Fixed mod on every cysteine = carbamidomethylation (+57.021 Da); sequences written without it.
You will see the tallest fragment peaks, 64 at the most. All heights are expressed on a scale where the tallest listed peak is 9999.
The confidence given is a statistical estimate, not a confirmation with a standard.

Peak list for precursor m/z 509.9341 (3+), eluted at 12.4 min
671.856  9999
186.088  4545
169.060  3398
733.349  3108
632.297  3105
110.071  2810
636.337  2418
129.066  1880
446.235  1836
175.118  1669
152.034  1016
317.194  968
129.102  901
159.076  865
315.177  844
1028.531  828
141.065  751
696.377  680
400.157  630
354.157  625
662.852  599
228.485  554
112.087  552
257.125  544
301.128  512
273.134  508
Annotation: 175.118: y1, 317.194: y3, 446.235: y4, 632.297: y6, 733.349: y7, 1028.531: y10, 636.337: y12++, 671.856: y13++, 186.088: b2, 257.125: b3, 696.377: b7, 662.852: y13-H2O++, 169.060: b2-NH3, 141.065: int AS-H2O, 159.076: int AS, 315.177: int ASR, 112.087: R-NH3 immonium
Possible sequences: {"GQASRPVVTGEEAAR": 0.99}
Chemical formula: C62H106N22O23
Precursor error: +0.2 ppm
Intensity explained: 80%
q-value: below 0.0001
Protein's organism: Caulobacter vibrioides
Residues whose order the peaks leave open: G1-Q2, S4-R5, P6-V7, G10-E11

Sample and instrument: The material is from Caulobacter vibrioides. Conditions of this sample: strain: NA1000 derivative; material: cells; extract: anti-FLAG co-immunoprecipitation after formaldehyde crosslinking. Protease used: trypsin. Precursors were fragmented using HCD; instrument: Q Exactive Plus.